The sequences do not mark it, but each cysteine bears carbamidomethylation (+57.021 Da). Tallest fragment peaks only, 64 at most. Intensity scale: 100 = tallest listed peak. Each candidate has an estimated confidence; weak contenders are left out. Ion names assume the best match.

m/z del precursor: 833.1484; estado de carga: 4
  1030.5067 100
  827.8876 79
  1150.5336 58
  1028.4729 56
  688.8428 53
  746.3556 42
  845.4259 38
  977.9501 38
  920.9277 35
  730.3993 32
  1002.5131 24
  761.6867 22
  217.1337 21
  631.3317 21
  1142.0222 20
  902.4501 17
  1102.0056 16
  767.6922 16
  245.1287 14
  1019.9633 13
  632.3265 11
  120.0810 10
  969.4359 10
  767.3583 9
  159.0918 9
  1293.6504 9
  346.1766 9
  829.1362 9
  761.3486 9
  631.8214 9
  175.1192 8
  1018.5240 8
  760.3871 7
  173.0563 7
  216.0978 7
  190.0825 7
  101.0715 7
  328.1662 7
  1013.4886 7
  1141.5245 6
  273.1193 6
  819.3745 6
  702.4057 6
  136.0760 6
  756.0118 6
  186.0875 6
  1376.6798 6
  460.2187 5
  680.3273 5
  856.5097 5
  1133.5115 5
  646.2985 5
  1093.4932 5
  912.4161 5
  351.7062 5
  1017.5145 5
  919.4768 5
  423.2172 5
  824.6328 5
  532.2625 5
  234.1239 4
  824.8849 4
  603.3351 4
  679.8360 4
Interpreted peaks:
827.8876	y15++
1150.5336	y20++
1028.4729	y18++
688.8428	y13++
746.3556	y14++
977.9501	y17++
920.9277	y16++
217.1337	int PF-CO
1142.0222	y20-NH3++
1102.0056	y19++
767.6922	y20+++ 13C
245.1287	int PF
1019.9633	y18-NH3++
632.3265	y12++ 13C
120.0810	F immonium
969.4359	y17-NH3++
767.3583	y20+++
159.0918	W immonium
346.1766	int PFT
631.8214	y12++
175.1192	y1
760.3871	y7-NH3
173.0563	int DG
216.0978	int TN
101.0715	Q immonium
328.1662	int PFT-H2O
1141.5245	y20-H2O++
819.3745	y15-NH3++
136.0760	Y immonium
186.0875	int GQ
1376.6798	y13
460.2187	int PFTN
680.3273	y13-NH3++
646.2985	int PFTNW
1093.4932	y19-NH3++
912.4161	y16-NH3++
679.8360	b12-NH3++
Peptide call: IFRN[Deamidated]VVDGQPFTNWYDNGSNQVAFGRGNR (60%) or IFRNVVDGQ[Deamidated]PFTNWYDNGSNQVAFGRGNR (20%) or IFRNVVDGQPFTNWYDNGSNQVAFGRGNR selected as M+1 (5%)
Protein match: Pancreatic alpha-amylase (AMY2A, P04746); Position in protein: 411-439; Organism: Homo sapiens

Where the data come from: The sample was prepared from Homo sapiens. For these spectra the fragmentation method was HCD.